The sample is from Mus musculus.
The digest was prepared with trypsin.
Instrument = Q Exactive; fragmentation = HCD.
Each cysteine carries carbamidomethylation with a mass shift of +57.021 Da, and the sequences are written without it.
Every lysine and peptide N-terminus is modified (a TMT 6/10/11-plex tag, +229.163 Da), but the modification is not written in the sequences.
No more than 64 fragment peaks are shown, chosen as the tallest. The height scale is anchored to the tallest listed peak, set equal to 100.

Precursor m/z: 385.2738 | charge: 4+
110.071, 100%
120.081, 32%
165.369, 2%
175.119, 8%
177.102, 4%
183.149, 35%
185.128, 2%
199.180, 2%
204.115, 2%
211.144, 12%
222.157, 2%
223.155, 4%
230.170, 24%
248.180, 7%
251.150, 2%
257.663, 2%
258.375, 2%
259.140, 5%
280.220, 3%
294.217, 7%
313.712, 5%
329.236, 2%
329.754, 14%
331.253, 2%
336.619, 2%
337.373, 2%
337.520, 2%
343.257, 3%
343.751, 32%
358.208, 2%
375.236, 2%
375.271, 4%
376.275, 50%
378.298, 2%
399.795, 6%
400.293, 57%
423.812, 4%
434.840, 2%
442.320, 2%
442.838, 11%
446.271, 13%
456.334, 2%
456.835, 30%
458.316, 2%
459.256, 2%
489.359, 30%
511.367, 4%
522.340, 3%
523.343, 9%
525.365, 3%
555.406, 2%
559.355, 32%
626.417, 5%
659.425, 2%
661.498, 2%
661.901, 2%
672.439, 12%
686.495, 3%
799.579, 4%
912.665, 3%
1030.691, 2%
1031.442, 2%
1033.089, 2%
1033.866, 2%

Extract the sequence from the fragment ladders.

The neutral mass is 1537.066 Da for the 4+ precursor at m/z 385.2738.

Starting from water plus a proton (19.018), the y series reads from the C-terminus:
y1 376.275: +357.257 = K(+229.16)
y2 489.359: +113.084 = L/I
y3 626.417: +137.058 = H
The whole peptide (MH+) lies 911.66 above the last y ion, matching an unassigned stretch

b ions read from the N-terminal end; the starting point is a proton (1.007):
b1 343.257: +342.250 = L/I with the terminal +229.16
b2 442.320: +99.063 = V
b3 799.579: +357.259 = K(+229.16)
b4 912.665: +113.086 = L/I
Step from the last b ion to MH+ less water: 607.40 = an unassigned stretch

Spectrum assigned to LVKLHIK (calc. 1537.069 Da). These steps cannot tell L from I.

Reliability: 99%
Interpreted peaks: 110.071 = imm. H | 400.293 = b3^2 | 376.275 = y1 | 456.835 = b4^2 | 489.359 = y2 | 230.170 = tag ion | 313.712 = y3^2 | 626.417 = y3 | 223.155 = int(LH-CO) | 799.579 = b3 | 525.365 = b5^2 | 343.257 = b1 | 912.665 = b4 | 442.320 = b2 | 251.150 = int(LH)